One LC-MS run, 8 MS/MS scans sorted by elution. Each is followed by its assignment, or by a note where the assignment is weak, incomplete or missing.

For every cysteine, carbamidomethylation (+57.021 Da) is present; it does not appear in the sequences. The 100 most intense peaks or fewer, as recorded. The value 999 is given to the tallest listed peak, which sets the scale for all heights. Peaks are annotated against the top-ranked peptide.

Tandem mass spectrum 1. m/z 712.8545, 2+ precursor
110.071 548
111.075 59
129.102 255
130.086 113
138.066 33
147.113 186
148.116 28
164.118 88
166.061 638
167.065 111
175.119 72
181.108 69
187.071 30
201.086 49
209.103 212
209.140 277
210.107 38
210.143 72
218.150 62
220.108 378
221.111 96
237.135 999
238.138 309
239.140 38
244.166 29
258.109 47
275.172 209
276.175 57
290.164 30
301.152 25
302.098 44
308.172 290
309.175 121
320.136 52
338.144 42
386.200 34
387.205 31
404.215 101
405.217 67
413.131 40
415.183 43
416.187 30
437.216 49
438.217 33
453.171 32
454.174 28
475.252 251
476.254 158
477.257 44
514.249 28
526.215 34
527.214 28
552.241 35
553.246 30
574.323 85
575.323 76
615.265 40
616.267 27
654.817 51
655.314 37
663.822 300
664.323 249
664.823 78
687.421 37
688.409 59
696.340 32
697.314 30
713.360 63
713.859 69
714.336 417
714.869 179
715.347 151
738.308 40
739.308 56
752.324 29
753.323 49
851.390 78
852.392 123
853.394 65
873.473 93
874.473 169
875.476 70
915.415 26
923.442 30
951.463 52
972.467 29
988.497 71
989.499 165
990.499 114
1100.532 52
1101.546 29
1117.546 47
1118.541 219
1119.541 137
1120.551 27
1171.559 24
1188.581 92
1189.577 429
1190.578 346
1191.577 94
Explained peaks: -
Proposed peptides: unassigned
Neutral mass: 1423.694 Da

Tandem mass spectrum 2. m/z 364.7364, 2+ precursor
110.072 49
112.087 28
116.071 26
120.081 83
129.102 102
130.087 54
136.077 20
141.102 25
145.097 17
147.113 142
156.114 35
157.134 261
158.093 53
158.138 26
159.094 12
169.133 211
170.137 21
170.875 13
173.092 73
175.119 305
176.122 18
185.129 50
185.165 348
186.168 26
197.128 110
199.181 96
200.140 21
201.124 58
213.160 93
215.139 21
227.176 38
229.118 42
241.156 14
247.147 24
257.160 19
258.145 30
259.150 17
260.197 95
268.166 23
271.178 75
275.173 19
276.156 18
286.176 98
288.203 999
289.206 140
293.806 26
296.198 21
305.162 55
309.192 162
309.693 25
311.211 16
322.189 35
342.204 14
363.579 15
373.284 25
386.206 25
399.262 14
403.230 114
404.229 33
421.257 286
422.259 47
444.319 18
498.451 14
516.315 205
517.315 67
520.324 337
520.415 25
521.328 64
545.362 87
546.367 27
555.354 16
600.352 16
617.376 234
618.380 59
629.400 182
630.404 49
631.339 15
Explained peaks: -
Proposed peptides: unidentified
Neutral mass: 727.458 Da

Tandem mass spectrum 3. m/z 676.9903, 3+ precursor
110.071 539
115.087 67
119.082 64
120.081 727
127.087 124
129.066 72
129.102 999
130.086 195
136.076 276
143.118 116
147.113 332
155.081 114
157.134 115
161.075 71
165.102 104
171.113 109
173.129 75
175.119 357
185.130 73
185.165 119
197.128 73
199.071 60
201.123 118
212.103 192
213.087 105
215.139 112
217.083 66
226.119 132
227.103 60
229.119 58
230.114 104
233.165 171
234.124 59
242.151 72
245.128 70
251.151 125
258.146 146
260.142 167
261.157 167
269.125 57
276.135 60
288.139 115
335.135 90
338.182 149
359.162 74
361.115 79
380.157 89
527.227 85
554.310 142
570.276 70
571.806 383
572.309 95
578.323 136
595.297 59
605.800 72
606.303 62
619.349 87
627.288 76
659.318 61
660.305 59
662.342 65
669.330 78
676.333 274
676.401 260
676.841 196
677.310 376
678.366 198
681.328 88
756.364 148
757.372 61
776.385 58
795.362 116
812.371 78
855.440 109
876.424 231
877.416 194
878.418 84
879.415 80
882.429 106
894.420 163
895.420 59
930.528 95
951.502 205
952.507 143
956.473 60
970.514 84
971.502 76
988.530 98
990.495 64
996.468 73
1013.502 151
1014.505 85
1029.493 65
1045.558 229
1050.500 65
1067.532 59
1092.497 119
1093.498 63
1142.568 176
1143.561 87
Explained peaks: {"110.071": "imm H", "120.081": "imm F", "175.119": "y1", "258.146": "int. GTV", "269.125": "int. GPN", "380.157": "b4-H2O", "527.227": "b5-H2O", "554.310": "y4", "627.288": "y11-NH3++", "669.330": "y5", "756.364": "y6", "757.372": "y6 isotope", "855.440": "y7", "956.473": "y8", "996.468": "y9-NH3", "1013.502": "y9", "1014.505": "y9 isotope"}
Proposed peptides:
#1 EGPNFITQEGTVSDHIER | 90%
Matched intensity: 22%; Cleavages seen: 7 of 17; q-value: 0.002; Neutral mass: 2027.949 Da; Order not fixed by the main ion series: E1-E9, H15-E17

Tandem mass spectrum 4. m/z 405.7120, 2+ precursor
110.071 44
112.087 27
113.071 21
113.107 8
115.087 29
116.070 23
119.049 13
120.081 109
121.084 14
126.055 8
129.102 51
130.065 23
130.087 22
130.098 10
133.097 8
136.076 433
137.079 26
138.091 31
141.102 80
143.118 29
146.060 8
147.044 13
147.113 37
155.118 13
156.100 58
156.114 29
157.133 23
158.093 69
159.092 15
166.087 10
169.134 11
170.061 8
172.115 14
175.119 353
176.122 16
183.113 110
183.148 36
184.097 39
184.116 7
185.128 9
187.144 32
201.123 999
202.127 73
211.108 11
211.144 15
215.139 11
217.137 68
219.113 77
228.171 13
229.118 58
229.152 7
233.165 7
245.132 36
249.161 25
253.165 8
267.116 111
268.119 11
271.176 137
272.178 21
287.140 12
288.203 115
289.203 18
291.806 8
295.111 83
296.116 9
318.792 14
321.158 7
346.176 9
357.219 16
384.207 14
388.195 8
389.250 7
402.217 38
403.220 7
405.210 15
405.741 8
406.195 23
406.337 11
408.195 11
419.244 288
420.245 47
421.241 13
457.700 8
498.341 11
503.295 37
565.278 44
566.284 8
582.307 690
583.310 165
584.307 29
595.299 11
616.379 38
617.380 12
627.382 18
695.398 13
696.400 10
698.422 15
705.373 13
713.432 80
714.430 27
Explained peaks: -
Proposed peptides: not identified
Neutral mass: 809.409 Da

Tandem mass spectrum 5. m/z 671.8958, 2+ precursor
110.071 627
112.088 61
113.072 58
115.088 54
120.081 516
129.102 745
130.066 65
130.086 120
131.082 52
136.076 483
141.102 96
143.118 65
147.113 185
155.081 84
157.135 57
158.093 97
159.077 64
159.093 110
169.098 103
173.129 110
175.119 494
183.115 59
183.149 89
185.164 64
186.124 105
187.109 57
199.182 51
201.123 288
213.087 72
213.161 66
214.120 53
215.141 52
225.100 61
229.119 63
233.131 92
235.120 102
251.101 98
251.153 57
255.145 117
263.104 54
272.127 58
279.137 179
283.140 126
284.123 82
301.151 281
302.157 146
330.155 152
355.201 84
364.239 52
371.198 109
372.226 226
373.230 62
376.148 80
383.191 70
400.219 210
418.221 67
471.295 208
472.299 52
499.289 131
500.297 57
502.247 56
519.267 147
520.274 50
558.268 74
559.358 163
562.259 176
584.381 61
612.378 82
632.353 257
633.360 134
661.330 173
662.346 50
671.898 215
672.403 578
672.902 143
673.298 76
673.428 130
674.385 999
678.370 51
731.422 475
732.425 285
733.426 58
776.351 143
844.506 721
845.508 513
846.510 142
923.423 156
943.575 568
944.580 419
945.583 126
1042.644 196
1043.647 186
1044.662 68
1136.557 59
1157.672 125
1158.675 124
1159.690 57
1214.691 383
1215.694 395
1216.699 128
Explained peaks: -
Proposed peptides: unassigned
Neutral mass: 1341.777 Da

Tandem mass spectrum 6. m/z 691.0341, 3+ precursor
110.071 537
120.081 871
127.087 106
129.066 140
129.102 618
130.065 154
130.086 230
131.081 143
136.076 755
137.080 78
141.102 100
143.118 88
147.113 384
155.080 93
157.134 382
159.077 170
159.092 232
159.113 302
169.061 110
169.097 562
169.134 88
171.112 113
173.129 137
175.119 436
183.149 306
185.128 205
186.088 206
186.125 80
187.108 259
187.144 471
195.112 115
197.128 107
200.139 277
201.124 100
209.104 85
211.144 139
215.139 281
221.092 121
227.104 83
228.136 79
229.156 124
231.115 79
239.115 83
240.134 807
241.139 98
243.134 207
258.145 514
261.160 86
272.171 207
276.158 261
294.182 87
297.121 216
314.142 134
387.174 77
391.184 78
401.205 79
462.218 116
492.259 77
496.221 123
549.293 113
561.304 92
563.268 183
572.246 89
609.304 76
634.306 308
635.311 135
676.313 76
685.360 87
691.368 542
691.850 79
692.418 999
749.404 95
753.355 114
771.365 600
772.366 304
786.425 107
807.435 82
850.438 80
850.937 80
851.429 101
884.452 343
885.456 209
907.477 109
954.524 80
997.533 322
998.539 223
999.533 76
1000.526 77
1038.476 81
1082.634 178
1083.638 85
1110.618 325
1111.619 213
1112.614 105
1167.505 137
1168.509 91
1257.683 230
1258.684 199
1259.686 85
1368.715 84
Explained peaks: -
Proposed peptides: none found
Neutral mass: 2070.080 Da
Part of the spectrum fits: VSALEGQQFLLIHATADEK, 3+, precursor 690.70. Ions: y1 147.113, b2 187.108, b3 258.145, y3 391.184, y4 462.218, y5 563.268, y6 634.306, y7 771.365, y8 884.452, y9 997.533, y10 1110.618, y11 1257.683

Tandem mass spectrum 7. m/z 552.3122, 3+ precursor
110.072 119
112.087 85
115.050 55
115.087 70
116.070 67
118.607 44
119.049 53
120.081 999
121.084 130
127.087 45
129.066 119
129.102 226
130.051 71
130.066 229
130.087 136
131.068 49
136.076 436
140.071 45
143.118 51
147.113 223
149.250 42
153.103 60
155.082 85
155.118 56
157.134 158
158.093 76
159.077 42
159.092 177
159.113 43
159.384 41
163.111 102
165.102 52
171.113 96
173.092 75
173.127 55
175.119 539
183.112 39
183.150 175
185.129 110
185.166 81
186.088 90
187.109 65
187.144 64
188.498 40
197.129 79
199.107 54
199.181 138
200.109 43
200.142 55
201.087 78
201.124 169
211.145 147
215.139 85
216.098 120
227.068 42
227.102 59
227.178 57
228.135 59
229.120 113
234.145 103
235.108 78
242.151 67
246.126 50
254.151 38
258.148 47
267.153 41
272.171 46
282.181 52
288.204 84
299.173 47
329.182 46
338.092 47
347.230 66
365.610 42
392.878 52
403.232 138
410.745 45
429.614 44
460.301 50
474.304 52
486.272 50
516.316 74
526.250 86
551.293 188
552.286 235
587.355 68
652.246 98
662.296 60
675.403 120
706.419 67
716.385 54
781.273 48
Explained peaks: -
Proposed peptides: no confident match
Neutral mass: 1653.915 Da

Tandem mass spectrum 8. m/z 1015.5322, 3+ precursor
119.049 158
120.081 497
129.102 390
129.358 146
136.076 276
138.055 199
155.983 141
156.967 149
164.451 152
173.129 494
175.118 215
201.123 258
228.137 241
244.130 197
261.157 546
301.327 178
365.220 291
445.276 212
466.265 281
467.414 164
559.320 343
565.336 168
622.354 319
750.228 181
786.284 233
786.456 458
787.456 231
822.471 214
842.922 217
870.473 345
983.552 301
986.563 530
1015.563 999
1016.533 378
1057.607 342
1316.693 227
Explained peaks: -
Proposed peptides: not identified
Neutral mass: 3043.575 Da

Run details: The biological source of the sample is Oryctolagus cuniculus. Digestion protease: trypsin. Mass spectrometer: Orbitrap Exploris 240.